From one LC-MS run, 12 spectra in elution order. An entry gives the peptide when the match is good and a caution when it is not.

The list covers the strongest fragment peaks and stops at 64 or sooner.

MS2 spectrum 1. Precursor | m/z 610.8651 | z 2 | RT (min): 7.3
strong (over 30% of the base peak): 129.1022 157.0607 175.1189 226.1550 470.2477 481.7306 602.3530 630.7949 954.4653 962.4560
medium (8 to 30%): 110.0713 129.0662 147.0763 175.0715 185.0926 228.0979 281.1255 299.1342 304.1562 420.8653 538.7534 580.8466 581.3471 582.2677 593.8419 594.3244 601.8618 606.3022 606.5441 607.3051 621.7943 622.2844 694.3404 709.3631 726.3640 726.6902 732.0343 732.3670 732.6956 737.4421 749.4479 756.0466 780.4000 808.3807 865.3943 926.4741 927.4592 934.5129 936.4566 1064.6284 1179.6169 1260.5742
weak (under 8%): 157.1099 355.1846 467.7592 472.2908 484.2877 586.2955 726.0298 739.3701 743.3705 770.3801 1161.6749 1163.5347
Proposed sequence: RVVEKHPLSR
How sure: 0.90
Formula: C53H93N19O14
Error: +0.6 ppm
Order not fixed by the main ion series: V2-E4, K5-H6, P7-S9
Ion assignments: precursor-NH3++ at 602.35 | y1+ at 175.12 | precursor-H2O++ at 601.86 | immonium H at 110.07 | y9+ at 1064.63 | y6+ at 737.44 | b6+ at 749.45 | b4+ at 484.29 | y4+ at 472.29 | y1-H2O+ at 157.11

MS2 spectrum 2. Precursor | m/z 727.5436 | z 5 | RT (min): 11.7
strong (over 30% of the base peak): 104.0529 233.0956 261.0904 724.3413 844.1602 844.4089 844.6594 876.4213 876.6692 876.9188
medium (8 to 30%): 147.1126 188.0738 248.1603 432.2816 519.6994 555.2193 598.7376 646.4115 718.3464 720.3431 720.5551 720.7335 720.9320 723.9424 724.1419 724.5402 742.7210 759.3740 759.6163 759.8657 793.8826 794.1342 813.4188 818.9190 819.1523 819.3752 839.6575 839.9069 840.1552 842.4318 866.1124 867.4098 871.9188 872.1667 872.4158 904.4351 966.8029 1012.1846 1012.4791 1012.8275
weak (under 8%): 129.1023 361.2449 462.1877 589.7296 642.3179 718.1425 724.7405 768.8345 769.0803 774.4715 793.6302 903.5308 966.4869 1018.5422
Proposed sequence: METTHHGEDASPDNPPRQQKSGNTDEQTIALTK
How sure: 0.90
Formula: C148H237N47O58S
Error: +1.5 ppm
Order not fixed by the main ion series: M1-E2, T3-E8, P12-D13, N14-T24, D25-E26, T28-I29
Ion assignments: immonium M at 104.05 | a2+ at 233.10 | precursor-NH3^5 13C at 724.34 | b2+ at 261.09 | y22+++ at 813.42 | precursor-NH3^5 at 724.14 | precursor-NH3^5 13C2 at 724.54 | y20+++ at 742.72 | y2+ at 248.16 | b9++ at 519.70 | precursor-H2O^5 at 723.94 | b10++ at 555.22 | b11++ at 598.74 | y4+ at 432.28 | y1+ at 147.11 | y6+ at 646.41 | y23+++ at 842.43 | b11-H2O++ at 589.73 | y1-H2O+ at 129.10 | y9+ at 1018.54 | y3+ at 361.24 | y7+ at 774.47 | b8++ at 462.19 | precursor-NH3^5 13C3 at 724.74

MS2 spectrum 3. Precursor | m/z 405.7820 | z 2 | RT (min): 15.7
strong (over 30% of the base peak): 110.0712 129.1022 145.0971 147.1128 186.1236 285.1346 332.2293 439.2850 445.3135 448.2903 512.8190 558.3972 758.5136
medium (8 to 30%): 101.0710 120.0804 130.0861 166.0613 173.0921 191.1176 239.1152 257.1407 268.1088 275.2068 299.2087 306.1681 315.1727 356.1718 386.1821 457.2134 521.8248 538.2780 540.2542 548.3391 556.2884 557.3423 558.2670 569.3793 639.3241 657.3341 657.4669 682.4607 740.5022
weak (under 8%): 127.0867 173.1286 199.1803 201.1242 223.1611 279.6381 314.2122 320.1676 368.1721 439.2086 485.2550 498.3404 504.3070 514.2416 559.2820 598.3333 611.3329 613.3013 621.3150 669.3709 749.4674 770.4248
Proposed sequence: KLAPLIR
How sure: 0.90
Formula: C38H71N11O8
Error: +0.9 ppm
Order not fixed by the main ion series: P4-R7
Ion assignments: y5+ at 569.38 | y6+ at 682.46 | y4+ at 498.34
Probably co-isolated: TAFHTVILGKK (3+), giving y1+ at 147.11 | b2+ at 173.09 | y2+ at 275.21 | y3+ at 332.23 | y4+ at 445.31 | b5+ at 558.27 | y5+ at 558.40 | b6+ at 657.33 | y6+ at 657.47 | y7+ at 758.51 | b7+ at 770.42

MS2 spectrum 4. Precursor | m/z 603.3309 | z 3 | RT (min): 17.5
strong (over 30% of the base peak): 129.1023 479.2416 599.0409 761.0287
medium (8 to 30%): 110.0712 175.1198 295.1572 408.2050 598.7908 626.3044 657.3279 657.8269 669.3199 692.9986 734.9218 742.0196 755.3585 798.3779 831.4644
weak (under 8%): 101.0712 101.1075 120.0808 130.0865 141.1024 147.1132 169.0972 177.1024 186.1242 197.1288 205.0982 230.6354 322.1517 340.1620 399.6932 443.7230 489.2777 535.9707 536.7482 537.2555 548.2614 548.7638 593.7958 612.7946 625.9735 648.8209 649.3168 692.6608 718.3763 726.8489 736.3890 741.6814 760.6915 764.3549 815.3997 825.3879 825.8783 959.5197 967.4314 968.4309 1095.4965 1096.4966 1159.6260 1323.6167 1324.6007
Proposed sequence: TTHPVISLQEEQKGIK
How sure: 0.90
Formula: C79H134N22O26
Error: -7.2 ppm
Order not fixed by the main ion series: P4-I6, E10-I15
Ion assignments: y1-H2O+ at 129.10 | y13++ at 734.92 | immonium H at 110.07 | y7+ at 831.46 | b3+ at 340.16 | b7-H2O+ at 718.38 | y14+++ at 535.97 | b7+ at 736.39 | immonium Q at 101.07 | y8+ at 959.52 | b9++ at 489.28 | b3-H2O+ at 322.15 | y1+ at 147.11 | immonium K at 101.11 | y1-NH3+ at 130.09 | y10+ at 1159.63

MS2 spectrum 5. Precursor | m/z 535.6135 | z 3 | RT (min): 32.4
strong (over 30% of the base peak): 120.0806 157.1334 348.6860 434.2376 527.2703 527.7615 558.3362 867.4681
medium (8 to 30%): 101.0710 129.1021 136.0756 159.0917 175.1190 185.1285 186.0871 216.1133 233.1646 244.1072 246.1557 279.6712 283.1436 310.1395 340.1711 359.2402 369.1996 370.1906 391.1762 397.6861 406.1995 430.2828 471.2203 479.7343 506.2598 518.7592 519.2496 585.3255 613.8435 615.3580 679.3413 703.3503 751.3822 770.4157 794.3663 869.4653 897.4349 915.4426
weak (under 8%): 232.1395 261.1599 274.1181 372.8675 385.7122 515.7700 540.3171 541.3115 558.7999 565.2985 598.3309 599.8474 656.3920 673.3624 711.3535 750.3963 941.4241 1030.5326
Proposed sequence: ALGWFYPPDPASRK
How sure: 0.90
Formula: C77H109N19O19
Error: +2.5 ppm
Order not fixed by the main ion series: A1-L2, G3-F5, P10-K14
Ion assignments: y8++ at 434.24 | y5+ at 558.34 | y8+ at 867.47 | a2+ at 157.13 | immonium F at 120.08 | y7+ at 770.42 | internal-GWF at 391.18 | b2+ at 185.13 | immonium W at 159.09 | immonium Y at 136.08 | y1-H2O+ at 129.10 | y5++ at 279.67 | internal-PPD at 310.14 | y7++ at 385.71 | y5-NH3+ at 541.31 | y9+ at 1030.53 | y9++ at 515.77 | y6+ at 673.36

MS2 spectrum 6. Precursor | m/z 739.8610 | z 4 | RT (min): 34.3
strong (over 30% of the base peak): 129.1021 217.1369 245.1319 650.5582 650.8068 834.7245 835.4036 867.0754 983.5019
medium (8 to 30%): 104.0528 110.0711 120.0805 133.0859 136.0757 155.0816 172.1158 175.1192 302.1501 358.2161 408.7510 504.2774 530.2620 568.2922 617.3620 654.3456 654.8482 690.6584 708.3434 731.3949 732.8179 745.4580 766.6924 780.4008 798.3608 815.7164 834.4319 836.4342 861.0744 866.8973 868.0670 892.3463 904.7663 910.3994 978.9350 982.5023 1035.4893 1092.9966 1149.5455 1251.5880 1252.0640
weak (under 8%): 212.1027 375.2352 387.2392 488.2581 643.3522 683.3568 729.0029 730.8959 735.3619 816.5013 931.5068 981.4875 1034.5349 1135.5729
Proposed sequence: MLLPGFIDIHSHGAGGCDTCDAKLESLR
How sure: 0.99
Formula: C126H202N36O40S3
Error: +3.6 ppm
Order not fixed by the main ion series: M1-L2, G13-D18, C20-D21, S26-L27
Ion assignments: y25+++ at 867.08 | b2+ at 245.13 | a2+ at 217.14 | y25++++ 13C at 650.81 | y25++++ at 650.56 | y24+++ at 834.72 | y5+ at 617.36 | internal-PGFID at 530.26 | b3+ at 358.22 | internal-PG at 155.08 | y19++ at 978.94 | internal-PGF at 302.15 | y21++ at 1093.00 | y1+ at 175.12 | y18++ at 910.40 | y10++ at 568.29 | y20++ at 1035.49 | y7++ at 408.75 | y16++ at 798.36 | y20+++ at 690.66 | y23+++ at 815.72 | y24++ at 1251.59 | y4+ at 504.28 | y22+++ at 766.69 | immonium F at 120.08 | y26+++ at 904.77 | immonium M at 104.05 | y6+ at 745.46 | immonium H at 110.07 | y17++ at 866.90 | y22++ at 1149.55 | y7+ at 816.50 | y21+++ at 729.00 | y9+ at 1034.53 | y10+ at 1135.57 | precursor-H2O++++ at 735.36 | y3+ at 375.24

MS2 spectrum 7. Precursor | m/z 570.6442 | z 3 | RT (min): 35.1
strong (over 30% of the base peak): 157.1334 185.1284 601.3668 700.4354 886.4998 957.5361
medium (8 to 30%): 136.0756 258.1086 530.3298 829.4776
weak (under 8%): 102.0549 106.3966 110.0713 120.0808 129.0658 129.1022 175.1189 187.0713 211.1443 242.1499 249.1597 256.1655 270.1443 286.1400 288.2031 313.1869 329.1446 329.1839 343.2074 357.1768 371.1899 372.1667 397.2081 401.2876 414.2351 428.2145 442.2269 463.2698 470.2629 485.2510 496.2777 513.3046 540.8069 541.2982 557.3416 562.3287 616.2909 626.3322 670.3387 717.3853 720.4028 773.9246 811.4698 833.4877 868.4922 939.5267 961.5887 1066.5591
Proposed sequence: YLDDIEKLYTLPAR
How sure: 0.90
Formula: C79H124N18O24
Error: +4.2 ppm
Order not fixed by the main ion series: D3-E6, T10-L11, P12-A13
Ion assignments: immonium Y at 136.08 | y1+ at 175.12 | a2+ at 249.16 | y6+ at 720.40 | y12++ at 717.39 | y7+ at 833.49 | y3+ at 343.21 | y5+ at 557.34 | immonium E at 102.05 | y13++ at 773.92 | y8+ at 961.59
Probably co-isolated: ALAGEVAELIR (2+), giving b2+ at 185.13 | b3+ at 256.17 | y2+ at 288.20 | b4+ at 313.19 | y3+ at 401.29 | b5+ at 442.23 | y4+ at 530.33 | b6+ at 541.30 | y5+ at 601.37 | y6+ at 700.44 | y7+ at 829.48 | y8+ at 886.50 | y9+ at 957.54

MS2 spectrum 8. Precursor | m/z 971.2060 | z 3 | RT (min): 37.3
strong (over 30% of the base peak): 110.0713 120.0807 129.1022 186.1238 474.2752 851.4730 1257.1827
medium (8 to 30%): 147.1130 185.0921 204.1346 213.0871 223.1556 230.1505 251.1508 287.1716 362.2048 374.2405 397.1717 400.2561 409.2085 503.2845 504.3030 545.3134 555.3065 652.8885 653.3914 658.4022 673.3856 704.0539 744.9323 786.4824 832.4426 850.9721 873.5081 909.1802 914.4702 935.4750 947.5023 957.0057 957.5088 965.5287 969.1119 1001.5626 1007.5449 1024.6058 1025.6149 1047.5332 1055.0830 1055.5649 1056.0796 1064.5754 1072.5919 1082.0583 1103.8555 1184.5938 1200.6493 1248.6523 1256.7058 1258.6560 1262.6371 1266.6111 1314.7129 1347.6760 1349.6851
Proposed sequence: LTGKPLSDLVKATSWNQAQSLGLEGLGK
How sure: 0.90
Formula: C129H215N35O41
Error: +5.0 ppm
Order not fixed by the main ion series: L1-K4, P5-V10, K11-W15, G22-L23, G25-L26
Ion assignments: y1-H2O+ at 129.10 | y2-H2O+ at 186.12 | y11-NH3+ at 1055.56 | y7+ at 673.39 | y4+ at 374.24 | y11+ at 1072.59 | precursor-NH3+++ at 965.53 | y9+ at 873.51 | y2+ at 204.13 | y10+ at 1001.56 | b10+ at 1024.61 | b4+ at 400.26 | y13+ at 1314.71 | y1+ at 147.11 | y5+ at 503.28 | y12+ at 1200.65 | y8+ at 786.48 | b18-NH3++ at 947.50

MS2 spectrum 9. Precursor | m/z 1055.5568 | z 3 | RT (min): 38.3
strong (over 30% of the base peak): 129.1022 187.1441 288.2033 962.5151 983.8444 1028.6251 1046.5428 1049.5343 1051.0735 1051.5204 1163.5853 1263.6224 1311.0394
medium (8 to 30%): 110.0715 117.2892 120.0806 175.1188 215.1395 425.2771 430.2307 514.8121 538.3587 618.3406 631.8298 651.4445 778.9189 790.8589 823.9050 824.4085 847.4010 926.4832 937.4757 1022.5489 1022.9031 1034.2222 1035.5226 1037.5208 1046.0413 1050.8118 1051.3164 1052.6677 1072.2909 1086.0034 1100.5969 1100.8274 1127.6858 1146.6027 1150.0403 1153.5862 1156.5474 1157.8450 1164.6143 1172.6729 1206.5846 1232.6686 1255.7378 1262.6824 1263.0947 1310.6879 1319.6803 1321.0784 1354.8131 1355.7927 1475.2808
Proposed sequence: GDSANNVYKSATMTTGLVVQVPLFIKPGEK
How sure: 0.60
Other contenders: TIPTLLIIKDGEIM[Oxidation]DTMVGASSKDAIMQR selected as M+1 (prob. 0.20)
Ion assignments (first sequence): y9+ at 1028.63 | y1-H2O+ at 129.10 | y12+ at 1354.81 | y22++ at 1172.67 | y11+ at 1255.74 | y4+ at 430.23 | immonium F at 120.08 | b16-H2O++ at 790.86 | y9++ at 514.81 | b17-H2O++ at 847.40 | y10+ at 1127.69

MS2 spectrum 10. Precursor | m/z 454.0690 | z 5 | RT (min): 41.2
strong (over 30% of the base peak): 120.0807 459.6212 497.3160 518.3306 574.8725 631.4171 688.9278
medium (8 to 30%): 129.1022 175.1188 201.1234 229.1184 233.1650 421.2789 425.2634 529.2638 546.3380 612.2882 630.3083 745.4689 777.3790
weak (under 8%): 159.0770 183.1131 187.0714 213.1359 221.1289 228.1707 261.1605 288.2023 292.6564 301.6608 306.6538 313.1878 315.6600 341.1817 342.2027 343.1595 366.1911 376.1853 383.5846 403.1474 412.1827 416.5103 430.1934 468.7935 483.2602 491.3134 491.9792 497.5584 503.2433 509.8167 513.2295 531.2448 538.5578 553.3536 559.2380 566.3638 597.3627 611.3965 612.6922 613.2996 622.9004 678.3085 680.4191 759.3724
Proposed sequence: VKGEDTFLDLIVRQVKHLR
How sure: 0.99
Formula: C102H172N30O28
Error: +5.7 ppm
Order not fixed by the main ion series: V1-K2, G3-D5, R13-V15
Ion assignments: y11++ at 688.93 | immonium F at 120.08 | y12+++ at 497.32 | y9++ at 574.87 | y11+++ at 459.62 | y10++ at 631.42 | y8++ at 518.33 | y10+++ at 421.28 | b6+ at 630.31 | y12++ at 745.47 | internal-LD-CO at 201.12 | internal-FL-CO at 233.17 | internal-LD at 229.12 | y13+++ at 546.34 | b5+ at 529.26 | y3+ at 425.26 | y1+ at 175.12 | b7+ at 777.38 | y11-NH3++ at 680.42 | y4+ at 553.35 | y9+++ at 383.58 | y9-NH3++ at 566.36 | y3++ at 213.14 | y7++ at 468.79 | internal-KGED at 430.19 | y10-NH3++ at 622.90 | internal-LDL at 342.20 | y8-NH3++ at 509.82 | internal-FL at 261.16 | internal-GEDT at 403.15 | b2+ at 228.17 | b6-H2O++ at 306.65 | b9++ at 503.24 | internal-GE at 187.07 | internal-GE-CO at 159.08 | y2+ at 288.20 | b6++ at 315.66 | internal-FLD at 376.19 | b7-H2O+ at 759.37

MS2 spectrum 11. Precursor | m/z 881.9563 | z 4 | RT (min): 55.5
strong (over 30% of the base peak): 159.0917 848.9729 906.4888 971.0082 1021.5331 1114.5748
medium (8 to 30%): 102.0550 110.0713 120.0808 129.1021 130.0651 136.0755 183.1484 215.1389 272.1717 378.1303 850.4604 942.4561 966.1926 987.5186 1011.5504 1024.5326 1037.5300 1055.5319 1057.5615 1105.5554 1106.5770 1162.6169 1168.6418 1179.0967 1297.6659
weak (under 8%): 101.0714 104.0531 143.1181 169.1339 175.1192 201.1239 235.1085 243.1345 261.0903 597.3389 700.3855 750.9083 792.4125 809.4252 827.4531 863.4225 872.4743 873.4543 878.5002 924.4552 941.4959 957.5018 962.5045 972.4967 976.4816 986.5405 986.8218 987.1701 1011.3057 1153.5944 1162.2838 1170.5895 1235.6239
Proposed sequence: ELNNEKVDILEWTEDPVTFVREALSPVEPR
How sure: 0.90
Formula: C157H246N40O52
Error: +3.6 ppm
Order not fixed by the main ion series: E1-L2, N3-D8, P16-V17, F19-S25, P26-E28
Ion assignments: y15++ at 848.97 | y18++ at 1021.53 | immonium W at 159.09 | y17++ at 971.01 | y19++ at 1114.57 | y16++ at 906.49 | immonium F at 120.08 | y2+ at 272.17 | b9+ at 1055.53 | b11+ at 1297.67 | y20++ at 1179.10 | a1+ at 102.06 | a2+ at 215.14 | b8+ at 942.46 | y19-H2O++ at 1105.56 | b9-H2O+ at 1037.53 | y13++ at 750.91 | b2+ at 243.13 | y1+ at 175.12 | y21++ at 1235.62 | b8-H2O+ at 924.46 | b7-H2O+ at 809.43 | y20-NH3++ at 1170.59 | y5+ at 597.34 | y17-NH3++ at 962.50 | internal-VT at 201.12 | y12++ at 700.39

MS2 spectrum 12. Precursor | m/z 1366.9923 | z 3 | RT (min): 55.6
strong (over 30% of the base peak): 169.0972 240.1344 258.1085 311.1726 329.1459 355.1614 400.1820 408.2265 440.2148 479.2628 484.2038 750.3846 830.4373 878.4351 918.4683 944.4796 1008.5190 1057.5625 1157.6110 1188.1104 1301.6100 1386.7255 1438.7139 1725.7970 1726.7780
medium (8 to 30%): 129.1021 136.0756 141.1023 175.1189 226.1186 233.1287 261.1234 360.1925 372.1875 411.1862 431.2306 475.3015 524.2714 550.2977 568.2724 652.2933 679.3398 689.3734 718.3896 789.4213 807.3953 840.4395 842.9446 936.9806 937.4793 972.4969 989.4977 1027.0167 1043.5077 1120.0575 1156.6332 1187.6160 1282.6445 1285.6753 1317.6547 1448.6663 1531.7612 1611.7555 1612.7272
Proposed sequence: [Gln->pyro-Glu]-QGELLEEYREAFYNPYVAAGMGQITEVINPEETRAK
How sure: 0.90
Formula: C182H276N46O60S
Error: -3.2 ppm
Order not fixed by the main ion series: Q1-L4, E6-A11, P15-A18, G20-M21, G22-I24, P30-E32, T33-K36
Ion assignments: y7+ at 830.44 | y8+ at 944.48 | y9+ at 1057.56 | y12+ at 1386.73 | y22++ 13C at 1188.11 | b14+ at 1725.80 | b11+ at 1301.61 | b12+ at 1448.67 | y22++ at 1187.62 | b5+ at 524.27 | y17++ 13C at 937.48 | y1-H2O+ at 129.10 | internal-PYV at 360.19 | b13+ at 1611.76 | immonium Y at 136.08 | y10+ at 1156.63 | b4+ at 411.19 | y4+ at 475.30 | y11+ at 1285.68 | y24-NH3++ at 1317.65 | y17++ at 936.98 | internal-PYVA at 431.23 | y18++ at 972.50 | y15++ at 842.94

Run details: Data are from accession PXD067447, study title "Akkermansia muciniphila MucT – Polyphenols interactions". Biological source: Akkermansia muciniphila ATCC BAA-835. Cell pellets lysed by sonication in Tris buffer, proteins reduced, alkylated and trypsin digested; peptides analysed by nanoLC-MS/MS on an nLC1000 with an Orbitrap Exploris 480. Digestion enzyme: trypsin. For these measurements the instrument was Orbitrap Exploris 480 and fragmentation was done by HCD.